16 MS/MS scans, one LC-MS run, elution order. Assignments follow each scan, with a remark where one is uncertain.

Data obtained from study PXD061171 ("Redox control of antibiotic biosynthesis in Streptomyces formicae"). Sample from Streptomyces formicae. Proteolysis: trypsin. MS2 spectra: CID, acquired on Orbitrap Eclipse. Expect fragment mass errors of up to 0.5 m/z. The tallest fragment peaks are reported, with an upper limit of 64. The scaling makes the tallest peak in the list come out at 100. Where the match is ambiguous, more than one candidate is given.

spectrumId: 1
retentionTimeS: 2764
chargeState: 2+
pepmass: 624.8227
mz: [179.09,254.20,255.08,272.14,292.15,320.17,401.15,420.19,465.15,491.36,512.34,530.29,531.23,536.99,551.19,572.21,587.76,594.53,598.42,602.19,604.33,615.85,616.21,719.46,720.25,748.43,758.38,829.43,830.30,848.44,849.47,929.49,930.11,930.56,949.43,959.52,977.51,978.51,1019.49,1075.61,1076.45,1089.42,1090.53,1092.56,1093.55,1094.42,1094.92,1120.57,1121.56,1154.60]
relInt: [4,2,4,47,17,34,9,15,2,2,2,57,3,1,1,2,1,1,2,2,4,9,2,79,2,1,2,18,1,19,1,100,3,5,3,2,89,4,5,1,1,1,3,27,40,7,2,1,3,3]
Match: [TMTpro]-DALDEEPR (prob. 99%)
Calculated monoisotopic mass: 1247.6318 Da | Cleavages seen: 6 of 7 | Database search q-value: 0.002 | Protein's organism: Streptomyces formicae
Annotated peaks: b6+ (977.51), b4+ (719.46), y4+ (530.29), y2+ (272.14), b5+ (848.44), y7+ (829.43), b1+ (420.19), p-H2O++ (615.85), y3+ (401.15), b3+ (604.33), b6+ iso1 (978.51), y2-NH3+ (255.08), y4+ iso1 (531.23), a6+ (949.43), b6-H2O+ (959.52), y6+ (758.38), y2-H2O+ (254.20), b2+ (491.36), y7+ iso1 (830.30), b5+ iso1 (849.47)

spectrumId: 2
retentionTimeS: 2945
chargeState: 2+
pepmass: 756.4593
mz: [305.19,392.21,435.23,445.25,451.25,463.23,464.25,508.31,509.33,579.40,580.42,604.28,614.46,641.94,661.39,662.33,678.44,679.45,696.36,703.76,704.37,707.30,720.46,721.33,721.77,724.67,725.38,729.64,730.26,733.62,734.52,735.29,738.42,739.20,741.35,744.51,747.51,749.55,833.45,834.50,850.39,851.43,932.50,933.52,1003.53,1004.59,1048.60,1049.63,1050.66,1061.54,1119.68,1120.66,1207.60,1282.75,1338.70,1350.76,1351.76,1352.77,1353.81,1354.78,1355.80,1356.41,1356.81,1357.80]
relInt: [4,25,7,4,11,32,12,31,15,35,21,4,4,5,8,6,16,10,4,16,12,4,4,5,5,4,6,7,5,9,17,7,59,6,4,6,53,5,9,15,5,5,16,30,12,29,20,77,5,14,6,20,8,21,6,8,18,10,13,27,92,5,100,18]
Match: [TMTpro]-SAPTTAVAGK[TMTpro] isolated at M+1 (prob. 99%)
Calculated monoisotopic mass: 1509.9012 Da | Cleavages seen: 8 of 9 | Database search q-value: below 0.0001 | Protein's organism: Streptomyces formicae
Annotated peaks: y3+ (579.40), b2+ (463.23), y2+ (508.31), y7-H2O+ (933.52), b1+ (392.21), y8+ (1048.60), b7+ (932.50), y4+ (678.44), b8+ (1003.53), b2+ iso1 (464.25), y1+ (451.25), b6+ (833.45), b4+ (661.39), a2+ (435.23), b5-H2O+ (744.51), y9+ (1119.68), y5+ (749.55), y6+ (850.39), b2-H2O+ (445.25)

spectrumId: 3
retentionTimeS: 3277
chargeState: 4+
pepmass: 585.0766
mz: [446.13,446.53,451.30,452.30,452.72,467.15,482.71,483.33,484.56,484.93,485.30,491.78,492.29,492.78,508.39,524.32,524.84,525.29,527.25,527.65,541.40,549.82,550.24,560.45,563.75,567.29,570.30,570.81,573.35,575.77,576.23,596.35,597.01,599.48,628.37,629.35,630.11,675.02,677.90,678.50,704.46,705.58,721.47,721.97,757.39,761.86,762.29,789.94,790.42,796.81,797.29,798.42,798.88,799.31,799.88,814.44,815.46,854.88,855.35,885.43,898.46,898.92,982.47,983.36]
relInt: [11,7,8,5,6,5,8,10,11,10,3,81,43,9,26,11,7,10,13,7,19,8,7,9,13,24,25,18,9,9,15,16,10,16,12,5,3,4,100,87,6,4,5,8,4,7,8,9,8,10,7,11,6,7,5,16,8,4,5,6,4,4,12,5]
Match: [TMTpro]-HLRPAPAGSYPAGESPLGVR isolated at M+1 (prob. 90%)
Calculated monoisotopic mass: 2335.2722 Da | Cleavages seen: 7 of 19 | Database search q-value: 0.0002 | Protein's organism: Streptomyces formicae
Annotated peaks: b10++ (677.90), y10++ (491.78), y5+ (541.40), b15+++ (599.48), b9++ (596.35), y8+ (814.44), y6+ (628.37), y10+ (982.47), b7++ or y5-NH3+ (524.32), y11++ (573.35), y8+ iso1 (815.46), y9+ (885.43), y6+ iso1 (629.35), y10+ iso1 (983.36), y7+ (757.39), b15++ (898.46)

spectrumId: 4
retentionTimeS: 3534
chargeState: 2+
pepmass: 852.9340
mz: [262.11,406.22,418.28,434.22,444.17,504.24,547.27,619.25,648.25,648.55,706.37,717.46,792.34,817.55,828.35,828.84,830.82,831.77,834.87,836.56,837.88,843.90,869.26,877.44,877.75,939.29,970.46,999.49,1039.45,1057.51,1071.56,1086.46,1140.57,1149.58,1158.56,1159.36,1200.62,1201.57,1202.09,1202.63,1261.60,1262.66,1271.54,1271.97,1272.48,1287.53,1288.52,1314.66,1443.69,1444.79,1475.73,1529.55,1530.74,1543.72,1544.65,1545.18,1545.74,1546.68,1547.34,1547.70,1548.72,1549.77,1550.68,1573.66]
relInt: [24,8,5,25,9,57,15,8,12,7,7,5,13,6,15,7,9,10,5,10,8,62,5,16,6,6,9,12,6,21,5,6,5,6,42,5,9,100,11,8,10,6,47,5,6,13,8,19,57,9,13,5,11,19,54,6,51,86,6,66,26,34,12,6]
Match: [TMTpro]-ELTSTYSDIESR (prob. 99%)
Calculated monoisotopic mass: 1703.8538 Da | Cleavages seen: 11 of 11 | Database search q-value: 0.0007 | Protein's organism: Streptomyces formicae
Annotated peaks: b8+ (1201.57), p-H2O++ (843.90), y4+ (504.24), b10+ (1443.69), y11+ (1271.54), y10+ (1158.56), b1+ (434.22), y2+ (262.11), y9+ (1057.51), b9+ (1314.66), b2+ (547.27), b3+ (648.25), b6+ (999.49), b11+ (1530.74), b5+ (836.56), b10+ iso1 (1444.79), y8+ (970.46), a1+ (406.22), y5+ (619.25), y6+ (706.37), b7+ (1086.46), y9-H2O+ (1039.45), y10+ iso1 (1159.36), b4-H2O+ (717.46), y7+ (869.26), y10-H2O+ (1140.57)

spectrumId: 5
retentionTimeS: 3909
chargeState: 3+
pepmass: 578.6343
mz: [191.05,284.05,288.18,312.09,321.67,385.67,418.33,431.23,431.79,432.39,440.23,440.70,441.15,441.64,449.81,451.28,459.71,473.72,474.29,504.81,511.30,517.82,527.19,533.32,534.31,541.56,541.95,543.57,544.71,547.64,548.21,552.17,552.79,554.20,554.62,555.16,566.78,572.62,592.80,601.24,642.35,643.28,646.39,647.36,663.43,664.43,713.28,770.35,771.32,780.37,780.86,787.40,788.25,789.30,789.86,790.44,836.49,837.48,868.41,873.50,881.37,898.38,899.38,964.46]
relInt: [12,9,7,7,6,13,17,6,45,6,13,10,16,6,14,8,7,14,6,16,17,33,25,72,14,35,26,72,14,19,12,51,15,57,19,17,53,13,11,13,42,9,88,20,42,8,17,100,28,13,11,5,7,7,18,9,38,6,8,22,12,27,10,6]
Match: [TMTpro]-LDIW[Trp->Kynurenin]QGASDQHR (prob. 90%)
Calculated monoisotopic mass: 1732.8817 Da | Cleavages seen: 10 of 11 | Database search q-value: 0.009 | Protein's organism: Streptomyces formicae
Annotated peaks: y7+ (770.35), b3+ (646.39), b2+ (533.32), y5+ (642.35), b4+ (836.49), y7+ iso1 (771.32), y8+ (898.38), b3+ iso1 (647.36), b6++ (511.30), y6+ (713.28), b1+ (418.33), b2+ iso1 (534.31), y8++ (449.81), y7++ (385.67), y10++ (601.24), y3+ (440.23), b11++ (780.37), p-H2O+++ (572.62), y8-NH3+ (881.37), y8+ iso1 (899.38), y5+ iso1 (643.28), y2+ (312.09), y5++ (321.67), b4+ iso1 (837.48), b5+ (964.46)

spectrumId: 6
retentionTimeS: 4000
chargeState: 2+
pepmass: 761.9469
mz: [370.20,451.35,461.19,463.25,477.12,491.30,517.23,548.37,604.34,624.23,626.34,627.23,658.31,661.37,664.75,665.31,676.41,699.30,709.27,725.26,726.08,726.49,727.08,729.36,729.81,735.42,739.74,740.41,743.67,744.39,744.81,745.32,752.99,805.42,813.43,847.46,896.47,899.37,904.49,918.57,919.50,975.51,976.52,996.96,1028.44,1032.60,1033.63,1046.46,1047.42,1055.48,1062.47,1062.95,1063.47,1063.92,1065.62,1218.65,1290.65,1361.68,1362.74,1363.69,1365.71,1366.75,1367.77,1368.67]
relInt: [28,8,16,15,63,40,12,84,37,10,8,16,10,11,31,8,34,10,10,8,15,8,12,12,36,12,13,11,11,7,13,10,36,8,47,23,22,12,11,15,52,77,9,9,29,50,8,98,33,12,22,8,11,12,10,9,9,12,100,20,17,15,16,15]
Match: [TMTpro]-WIGGEGAPK[TMTpro] (prob. 99%)
Calculated monoisotopic mass: 1521.8801 Da | Cleavages seen: 8 of 8 | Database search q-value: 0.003 | Protein's organism: Streptomyces formicae
Annotated peaks: y2+ (548.37), b7+ (975.51), y7+ (919.50), y8+ (1032.60), b1+ (491.30), b2+ (604.34), p-H2O++ (752.99), y4+ (676.41), b5+ (847.46), a1+ (463.25), b3+ (661.37), b6+ (904.49), b7+ iso1 (976.52), y8+ iso1 (1033.63), y5+ (805.42), y1+ (451.35)

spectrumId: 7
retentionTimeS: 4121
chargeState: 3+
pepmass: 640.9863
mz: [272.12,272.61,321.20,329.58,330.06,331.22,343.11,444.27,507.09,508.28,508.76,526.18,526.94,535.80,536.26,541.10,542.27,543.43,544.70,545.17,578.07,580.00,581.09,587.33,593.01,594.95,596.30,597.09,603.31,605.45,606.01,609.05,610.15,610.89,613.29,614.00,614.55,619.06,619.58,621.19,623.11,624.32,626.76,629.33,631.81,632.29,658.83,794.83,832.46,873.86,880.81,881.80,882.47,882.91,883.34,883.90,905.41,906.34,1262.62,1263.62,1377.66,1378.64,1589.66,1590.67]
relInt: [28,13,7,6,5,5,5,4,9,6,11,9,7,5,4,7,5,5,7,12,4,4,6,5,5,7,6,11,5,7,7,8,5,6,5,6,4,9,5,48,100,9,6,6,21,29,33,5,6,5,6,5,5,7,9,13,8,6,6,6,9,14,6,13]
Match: [TMTpro]-ELWGDEIDDPDRR isolated at M+1 (prob. 60%)
Annotated peaks: b8-H2O++ (623.11), b8++ (632.29), y4++ (272.12), b9+ (1377.66), y4-NH3+ (526.18), b5+ (905.41), b5+ iso1 (906.34), b11+ (1589.66), b8+ (1262.62), y4+ (543.43)

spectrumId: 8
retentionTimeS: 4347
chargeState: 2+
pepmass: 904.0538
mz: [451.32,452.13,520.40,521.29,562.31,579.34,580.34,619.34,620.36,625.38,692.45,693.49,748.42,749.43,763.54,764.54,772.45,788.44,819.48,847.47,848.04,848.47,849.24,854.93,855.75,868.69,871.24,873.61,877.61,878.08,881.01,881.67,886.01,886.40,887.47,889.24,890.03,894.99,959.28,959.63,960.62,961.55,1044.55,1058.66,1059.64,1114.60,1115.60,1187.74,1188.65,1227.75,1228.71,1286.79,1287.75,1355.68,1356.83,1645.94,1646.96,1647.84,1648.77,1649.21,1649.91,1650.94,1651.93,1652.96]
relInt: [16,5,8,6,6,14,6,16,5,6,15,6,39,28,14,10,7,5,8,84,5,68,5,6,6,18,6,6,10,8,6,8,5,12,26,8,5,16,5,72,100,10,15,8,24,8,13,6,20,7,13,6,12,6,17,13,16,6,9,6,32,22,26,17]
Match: [TMTpro]-GSAVEVPVALQK[TMTpro] isolated at M+1 (prob. 99%)
Calculated monoisotopic mass: 1805.0908 Da | Cleavages seen: 8 of 11 | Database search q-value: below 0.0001 | Protein's organism: Streptomyces formicae
Annotated peaks: b6+ (847.47), y6+ (959.63), b5+ (748.42), b4+ (619.34), y1+ (451.32), y3+ (692.45), y4+ (763.54), y2+ (579.34), b3+ (520.40), b9+ (1114.60), y7+ (1058.66), a6+ (819.48), b10+ (1227.75), b11+ (1355.68), y8+ (1187.74), y3+ iso1 (693.49), y2+ iso1 (580.34), y2-NH3+ (562.31), y9+ (1286.79), y1+ iso1 (452.13), b4+ iso1 (620.36)

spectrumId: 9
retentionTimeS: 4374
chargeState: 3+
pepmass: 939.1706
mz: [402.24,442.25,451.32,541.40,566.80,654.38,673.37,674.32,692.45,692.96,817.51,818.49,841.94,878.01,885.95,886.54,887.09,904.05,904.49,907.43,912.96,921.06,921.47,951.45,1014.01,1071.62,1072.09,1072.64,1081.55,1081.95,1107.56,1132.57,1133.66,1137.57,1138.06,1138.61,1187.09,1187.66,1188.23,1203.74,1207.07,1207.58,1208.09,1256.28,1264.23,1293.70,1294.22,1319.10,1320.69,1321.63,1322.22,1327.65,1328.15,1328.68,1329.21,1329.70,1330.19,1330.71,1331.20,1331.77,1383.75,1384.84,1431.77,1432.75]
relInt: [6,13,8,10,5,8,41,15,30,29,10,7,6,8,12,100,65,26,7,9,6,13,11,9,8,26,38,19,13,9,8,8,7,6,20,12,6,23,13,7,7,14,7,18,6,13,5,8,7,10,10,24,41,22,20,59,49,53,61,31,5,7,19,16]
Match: [TMTpro]-HVLYDAEALDK[TMTpro]YDAAEIGGR isolated at M+1 (prob. 99%)
Calculated monoisotopic mass: 2813.4845 Da | Cleavages seen: 12 of 19 | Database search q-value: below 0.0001 | Protein's organism: Streptomyces formicae
Annotated peaks: y7+ (673.37), y10++ (692.45), b13++ (1071.62), y18++ (1138.06), b10+ (1431.77), b10+ iso1 (1432.75), y7+ iso1 (674.32), b16++ (1207.58), b1+ (442.25), b2+ (541.40), b4+ (817.51), y9+ (951.45), b3+ (654.38), b7+ (1132.57), b12++ (1014.01), a5+ (904.49), b7+ iso1 (1133.66), b4+ iso1 (818.49), b19++ (1320.69), b8+ (1203.74), y13++ (841.94), y4+ (402.24), y19++ (1187.09), y10+ (1383.75), b7++ (566.80)

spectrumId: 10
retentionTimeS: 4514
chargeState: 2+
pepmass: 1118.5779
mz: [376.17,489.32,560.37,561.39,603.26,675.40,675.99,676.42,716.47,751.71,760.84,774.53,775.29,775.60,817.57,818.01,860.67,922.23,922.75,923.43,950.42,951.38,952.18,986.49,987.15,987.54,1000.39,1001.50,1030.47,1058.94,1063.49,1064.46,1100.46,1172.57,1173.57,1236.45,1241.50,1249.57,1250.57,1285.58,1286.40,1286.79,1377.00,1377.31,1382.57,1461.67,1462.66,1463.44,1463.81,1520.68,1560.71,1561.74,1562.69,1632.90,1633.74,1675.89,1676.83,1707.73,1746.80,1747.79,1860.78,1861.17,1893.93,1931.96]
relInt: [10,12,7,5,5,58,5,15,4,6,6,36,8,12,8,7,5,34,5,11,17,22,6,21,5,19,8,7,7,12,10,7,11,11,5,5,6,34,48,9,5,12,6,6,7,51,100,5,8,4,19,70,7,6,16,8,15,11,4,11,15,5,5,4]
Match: [TMTpro]-ALADVPDGELPYEESVAR isolated at M+1 (prob. 99%)
Calculated monoisotopic mass: 2234.1391 Da | Cleavages seen: 9 of 17 | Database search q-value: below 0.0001 | Protein's organism: Streptomyces formicae
Annotated peaks: b4+ (675.40), y13+ (1461.67), b5+ (774.53), y11+ (1249.57), b7+ (986.49), y14+ (1560.71), y8+ (950.42), b2+ (489.32), b9+ (1172.57), y9+ (1063.49), b1+ (376.17), b10+ (1285.58), y15+ (1675.89), b3+ (560.37), y9+ iso1 (1064.46), b11+ (1382.57), b9+ iso1 (1173.57), b10+ iso1 (1286.40), y16+ (1746.80)

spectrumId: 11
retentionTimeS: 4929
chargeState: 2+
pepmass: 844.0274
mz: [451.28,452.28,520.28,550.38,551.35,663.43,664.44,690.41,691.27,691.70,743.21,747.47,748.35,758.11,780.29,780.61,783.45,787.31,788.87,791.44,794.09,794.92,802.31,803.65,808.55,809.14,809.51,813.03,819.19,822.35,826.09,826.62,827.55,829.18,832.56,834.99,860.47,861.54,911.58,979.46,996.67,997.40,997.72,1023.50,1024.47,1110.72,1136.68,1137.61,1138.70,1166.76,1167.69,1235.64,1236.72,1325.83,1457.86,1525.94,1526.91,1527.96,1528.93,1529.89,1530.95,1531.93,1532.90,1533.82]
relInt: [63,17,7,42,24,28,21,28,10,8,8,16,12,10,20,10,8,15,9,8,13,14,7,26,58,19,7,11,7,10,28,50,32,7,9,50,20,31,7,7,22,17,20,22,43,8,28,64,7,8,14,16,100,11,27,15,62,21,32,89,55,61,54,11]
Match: [TMTpro]-GGTGLGLYIVK[TMTpro] isolated at M+1 (prob. 99%)
Calculated monoisotopic mass: 1685.0373 Da | Cleavages seen: 7 of 10 | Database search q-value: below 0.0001
Annotated peaks: y1+ (451.28), y4-H2O+ (808.55), y4+ (826.62), p-H2O++ (834.99), y2+ (550.38), y4+ iso1 (827.55), b9+ (1136.68), y3+ (663.43), b5+ (690.41), b8+ (1023.50), y6+ (996.67), b7+ (860.47), y1+ iso1 (452.28), b10+ (1235.64), b6+ (747.47), b5+ iso1 (691.27), y8+ (1166.76), y6-NH3+ (979.46), b3+ (520.28)

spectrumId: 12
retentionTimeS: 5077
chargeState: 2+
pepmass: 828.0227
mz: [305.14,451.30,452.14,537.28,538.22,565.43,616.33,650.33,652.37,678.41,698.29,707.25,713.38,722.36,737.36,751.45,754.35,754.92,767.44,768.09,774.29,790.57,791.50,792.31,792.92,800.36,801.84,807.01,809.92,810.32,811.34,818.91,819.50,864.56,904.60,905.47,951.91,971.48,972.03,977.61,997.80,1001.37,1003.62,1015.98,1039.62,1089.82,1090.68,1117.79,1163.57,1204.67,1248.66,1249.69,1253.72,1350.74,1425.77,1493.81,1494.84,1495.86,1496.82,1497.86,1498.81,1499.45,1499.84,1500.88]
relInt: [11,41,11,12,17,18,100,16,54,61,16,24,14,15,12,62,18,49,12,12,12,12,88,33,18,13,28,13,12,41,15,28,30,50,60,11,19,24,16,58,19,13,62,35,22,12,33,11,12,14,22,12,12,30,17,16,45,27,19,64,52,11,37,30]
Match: [TMTpro]-PYILIVNSK[TMTpro] (prob. 99%)
Calculated monoisotopic mass: 1654.0315 Da | Cleavages seen: 8 of 8 | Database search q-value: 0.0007
Annotated peaks: b4+ (791.50), y4+ (751.45), b6+ (1003.62), b3+ (678.41), b5+ (904.60), y6+ (977.61), y3+ (652.37), y5+ (864.56), y1+ (451.30), y7+ (1090.68), b4+ iso1 (792.31), p-H2O++ (818.91), b2+ (565.43), y2+ (538.22), a3+ (650.33), b8+ (1204.67), y8+ (1253.72), a2+ (537.28), y1+ iso1 (452.14), b5+ iso1 (905.47), b7+ (1117.79)

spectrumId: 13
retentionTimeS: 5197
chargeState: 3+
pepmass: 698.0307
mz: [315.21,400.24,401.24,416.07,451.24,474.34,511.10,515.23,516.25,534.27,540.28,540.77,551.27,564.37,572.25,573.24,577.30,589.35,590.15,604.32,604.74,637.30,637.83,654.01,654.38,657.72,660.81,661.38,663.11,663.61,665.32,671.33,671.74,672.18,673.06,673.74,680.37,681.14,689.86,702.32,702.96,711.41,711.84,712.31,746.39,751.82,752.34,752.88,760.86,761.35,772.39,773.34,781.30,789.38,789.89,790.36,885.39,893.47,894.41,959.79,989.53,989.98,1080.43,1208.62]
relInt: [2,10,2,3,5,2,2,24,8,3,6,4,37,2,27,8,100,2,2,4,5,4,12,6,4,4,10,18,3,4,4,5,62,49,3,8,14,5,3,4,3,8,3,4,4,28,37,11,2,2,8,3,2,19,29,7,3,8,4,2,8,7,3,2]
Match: [TMTpro]-PADSAFWQITVGDPQR (prob. 90%)
Calculated monoisotopic mass: 2091.0710 Da | Cleavages seen: 8 of 15 | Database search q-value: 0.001 | Protein's organism: Streptomyces formicae
Annotated peaks: b12++ (789.89), b11-H2O++ (751.82), y5+ (572.25), y4+ (515.23), b9++ (660.81), y3+ (400.24), b6+ (893.47), y5+ iso1 (573.24), y7+ (772.39), b10++ (711.41), y4+ iso1 (516.25), y6+ (671.33), b8++ (604.32), b6+ iso1 (894.41), b5+ (746.39), y7+ iso1 (773.34), y8+ (885.39), b11++ (760.86), y3+ iso1 (401.24)

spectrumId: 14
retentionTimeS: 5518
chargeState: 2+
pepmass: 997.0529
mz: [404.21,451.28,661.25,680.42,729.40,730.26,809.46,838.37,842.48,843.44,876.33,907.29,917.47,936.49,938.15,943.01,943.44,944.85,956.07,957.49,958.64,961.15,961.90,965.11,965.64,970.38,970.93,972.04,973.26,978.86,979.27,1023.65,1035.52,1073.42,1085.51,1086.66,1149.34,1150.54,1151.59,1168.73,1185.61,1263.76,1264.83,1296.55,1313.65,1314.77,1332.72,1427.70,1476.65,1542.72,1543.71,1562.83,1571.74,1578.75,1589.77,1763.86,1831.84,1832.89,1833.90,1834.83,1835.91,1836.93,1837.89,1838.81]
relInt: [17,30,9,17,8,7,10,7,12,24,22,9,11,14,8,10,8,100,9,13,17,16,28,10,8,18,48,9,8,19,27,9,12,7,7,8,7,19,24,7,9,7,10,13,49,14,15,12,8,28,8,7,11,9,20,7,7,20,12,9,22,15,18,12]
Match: [TMTpro]-VQEFVQ[Deamidated]DLYDK[TMTpro] (prob. 50%) or [TMTpro]-VQEFVQDLYDK[TMTpro] isolated at M+1 (prob. 40%)
Either deamidation, or the instrument picked a heavier isotope.
Protein's organism: Streptomyces formicae
Annotated peaks, taking the likeliest candidate: y1+ (451.28), b10+ (1542.72), b7+ (1151.59), y10+ (1589.77), b1+ (404.21), y8+ (1332.72), y5+ (957.49), b9+ (1427.70), y4+ (842.48), y10-H2O+ (1571.74), y7+ (1185.61), b3+ (661.25), y3+ (729.40), b10+ iso1 (1543.71), y6+ (1086.66), y7-NH3+ (1168.73)

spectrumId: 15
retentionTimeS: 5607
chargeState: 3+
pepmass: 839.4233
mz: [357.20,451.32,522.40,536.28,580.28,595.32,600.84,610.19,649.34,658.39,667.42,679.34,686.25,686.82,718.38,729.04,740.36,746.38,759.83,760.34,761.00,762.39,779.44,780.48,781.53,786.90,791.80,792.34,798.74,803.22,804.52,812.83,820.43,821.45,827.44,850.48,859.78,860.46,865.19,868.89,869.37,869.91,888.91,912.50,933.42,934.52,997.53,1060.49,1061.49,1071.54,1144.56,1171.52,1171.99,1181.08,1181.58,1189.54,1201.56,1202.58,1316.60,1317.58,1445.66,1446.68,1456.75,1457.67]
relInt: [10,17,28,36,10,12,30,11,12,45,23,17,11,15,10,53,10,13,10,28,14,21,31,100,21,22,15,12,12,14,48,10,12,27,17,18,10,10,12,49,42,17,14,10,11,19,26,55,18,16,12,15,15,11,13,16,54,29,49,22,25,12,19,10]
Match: [TMTpro]-NFTLPGHEN[Deamidated]GFFAGATLFDR (prob. 90%)
Calculated monoisotopic mass: 2515.2457 Da | Cleavages seen: 13 of 19 | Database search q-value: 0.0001 | Protein's organism: Streptomyces formicae
Annotated peaks: b4+ (780.48), y11+ (1201.56), y16++ (868.89), y12+ (1316.60), b9++ (658.39), b7++ (536.28), y7+ (779.44), b8++ (600.84), y11+ iso1 (1202.58), b11++ (760.34), y9+ (997.53), y13+ (1445.66), b3+ (667.42), y12+ iso1 (1317.58), b4+ iso1 (781.53), y7-NH3+ or b4-H2O+ (762.39), b6+ (934.52), y8+ (850.48), b7+ (1071.54), b19++ (1171.52), b10++ (686.82), y14++ (791.80), b14-H2O++ (888.91), y13+ iso1 (1446.68), b3-H2O+ (649.34), y10+ (1144.56), y15++ (820.43), b15++ (933.42)

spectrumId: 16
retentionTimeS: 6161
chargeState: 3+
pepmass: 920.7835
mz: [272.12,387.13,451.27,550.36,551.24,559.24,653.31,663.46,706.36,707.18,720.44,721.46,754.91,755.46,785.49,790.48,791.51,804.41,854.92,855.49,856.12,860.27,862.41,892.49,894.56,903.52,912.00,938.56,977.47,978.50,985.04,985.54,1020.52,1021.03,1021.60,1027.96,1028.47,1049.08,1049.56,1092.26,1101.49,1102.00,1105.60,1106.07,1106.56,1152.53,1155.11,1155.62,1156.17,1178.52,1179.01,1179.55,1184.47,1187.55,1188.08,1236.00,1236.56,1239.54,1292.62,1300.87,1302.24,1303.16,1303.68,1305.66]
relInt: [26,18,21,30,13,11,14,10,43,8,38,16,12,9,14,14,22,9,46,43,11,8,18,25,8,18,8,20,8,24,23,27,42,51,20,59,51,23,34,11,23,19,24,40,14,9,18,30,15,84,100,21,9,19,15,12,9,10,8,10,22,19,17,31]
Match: [TMTpro]-ALDAEVC[Carbamidomethyl]EIYTDVDGVFTADPR (prob. 90%)
Calculated monoisotopic mass: 2759.3285 Da | Cleavages seen: 12 of 21 | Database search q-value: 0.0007
Annotated peaks: b19-H2O++ (1178.52), b16++ (1027.96), y6+ (706.36), b9+ (1305.66), y2+ (272.12), b13++ (892.49), b15++ (978.50), b17++ (1101.49), b19++ (1187.55), y8+ (862.41), b6+ (903.52), y3+ (387.13), y5+ (559.24), b5+ (804.41), b18++ (1152.53), y9+ (977.47), y6+ iso1 (707.18), y12+ (1292.62)